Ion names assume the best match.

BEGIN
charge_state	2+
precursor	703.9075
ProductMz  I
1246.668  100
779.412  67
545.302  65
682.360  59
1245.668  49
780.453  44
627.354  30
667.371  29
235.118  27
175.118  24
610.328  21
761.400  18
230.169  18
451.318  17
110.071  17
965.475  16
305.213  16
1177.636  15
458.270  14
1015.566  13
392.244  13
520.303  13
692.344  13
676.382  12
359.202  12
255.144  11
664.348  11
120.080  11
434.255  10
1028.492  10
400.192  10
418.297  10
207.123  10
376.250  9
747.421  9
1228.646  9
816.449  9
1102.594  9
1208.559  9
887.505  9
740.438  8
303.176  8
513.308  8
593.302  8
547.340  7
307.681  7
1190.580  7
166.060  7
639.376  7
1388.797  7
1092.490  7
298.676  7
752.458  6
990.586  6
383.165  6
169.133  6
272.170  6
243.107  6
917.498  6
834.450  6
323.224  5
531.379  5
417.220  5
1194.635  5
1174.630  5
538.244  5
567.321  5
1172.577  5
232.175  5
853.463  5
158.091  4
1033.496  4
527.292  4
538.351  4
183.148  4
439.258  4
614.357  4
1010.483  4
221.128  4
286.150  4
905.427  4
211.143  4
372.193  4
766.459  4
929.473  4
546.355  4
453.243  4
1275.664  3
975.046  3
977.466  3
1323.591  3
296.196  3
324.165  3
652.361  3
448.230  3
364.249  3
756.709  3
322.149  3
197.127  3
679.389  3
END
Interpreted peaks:
ion	m/z
y1	175.118
y2	303.176
y3	417.220
y5	627.354
y6	740.438
y7	887.505
y8	1015.566
b1	392.244
b2	520.303
b3	667.371
b4	780.453
b6	990.586
y1-NH3	158.091
y2-NH3	286.150
y3-NH3	400.192
y5-NH3	610.328
a1	364.249
a3	639.376
a4	752.458
int. PINQ	453.243
imm. F	120.080
intact tag	305.213
Peptide candidates:
  (+304.21)-SQFLPINQR | 0.99
Modified residues: a TMTpro tag on the N-terminus
Chemical formula: C57[13C]7H104N16[15N]2O17
Theoretical neutral mass: 1405.8002 Da
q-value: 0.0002
Observed mass: 1405.800 Da
Stretches of unproven order: P5-I6

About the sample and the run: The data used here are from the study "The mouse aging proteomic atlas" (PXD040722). The analysed material came from Mus musculus. Recorded for this sample: strain: C57BL/6J; genotype: wild type; mixed in run: ages 6, 15, 24 and 30 months. Proteolysis was carried out with trypsin. Data acquired on Orbitrap Fusion Lumos.